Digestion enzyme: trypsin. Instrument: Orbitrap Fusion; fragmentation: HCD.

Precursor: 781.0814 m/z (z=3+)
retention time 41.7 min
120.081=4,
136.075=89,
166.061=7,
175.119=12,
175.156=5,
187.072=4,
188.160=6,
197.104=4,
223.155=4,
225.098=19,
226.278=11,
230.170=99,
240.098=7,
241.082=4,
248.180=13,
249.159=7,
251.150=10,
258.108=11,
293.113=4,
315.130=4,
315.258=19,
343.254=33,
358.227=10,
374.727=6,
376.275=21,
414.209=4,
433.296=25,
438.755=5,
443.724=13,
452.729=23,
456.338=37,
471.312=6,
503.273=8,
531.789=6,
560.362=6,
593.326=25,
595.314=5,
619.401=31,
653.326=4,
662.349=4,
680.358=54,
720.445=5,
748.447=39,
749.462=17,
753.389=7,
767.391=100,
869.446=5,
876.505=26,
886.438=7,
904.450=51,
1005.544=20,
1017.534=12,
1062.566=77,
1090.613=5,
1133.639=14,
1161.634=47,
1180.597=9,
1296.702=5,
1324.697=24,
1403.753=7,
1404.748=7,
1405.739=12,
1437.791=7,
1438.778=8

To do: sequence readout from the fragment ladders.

The neutral mass of the precursor (m/z 781.0814, 3+) is 2340.222 Da.

Starting from water plus a proton (19.018), the y series reads from the C-terminus:
y1 376.275: +357.257 = K(+229.16)
y2 433.296: +57.021 = G
y3 593.326: +160.030 = C(+57.02)
y4 680.358: +87.032 = S
y5 767.391: +87.033 = S
y6 904.450: +137.059 = H
y7 1017.534: +113.084 = L/I
y8 1180.597: +163.063 = Y
Last y ion to MH+: 1160.63 = a gap, not read here

b-ion series, N-terminus onward, starting at 1.007 (a proton):
b1 343.254: +342.247 = L/I with the terminal +229.16
b2 456.338: +113.084 = L/I
b3 619.401: +163.063 = Y
b4 748.447: +129.046 = E
b5 876.505: +128.058 = Q
b6 1005.544: +129.039 = E
b7 1062.566: +57.022 = G
b8 1161.634: +99.068 = V
b9 1324.697: +163.063 = Y
b10 1437.791: +113.094 = L/I

The matching sequence is (tmt)-IIYEQEGVYIHSSC(cam)GK(tmt), which has a calculated mass of 2340.219 Da. The ladders do not distinguish L from I.

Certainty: 99%
What each peak is: 376.28 y1, 433.30 y2, 593.33 y3, 680.36 y4, 767.39 y5, 904.45 y6, 452.73 y6++, 1017.53 y7, 1180.60 y8, 343.25 b1, 456.34 b2, 619.40 b3, 748.45 b4, 876.51 b5, 1005.54 b6, 1062.57 b7, 1161.63 b8, 1324.70 b9, 1437.79 b10, 662.35 y4-H2O, 886.44 y6-H2O, 443.72 y6-H2O++, 315.26 a1, 720.45 a4, 1133.64 a8, 1296.70 a9, 187.07 internal-EG, 197.10 internal-HS-CO, 223.16 internal-IH-CO, 225.10 internal-HS, 240.10 internal-EQ-H2O, 251.15 internal-IH, 258.11 internal-EQ, 293.11 internal-YE, 315.13 internal-QEG, 136.08 Imm-Y, 230.17 tag ion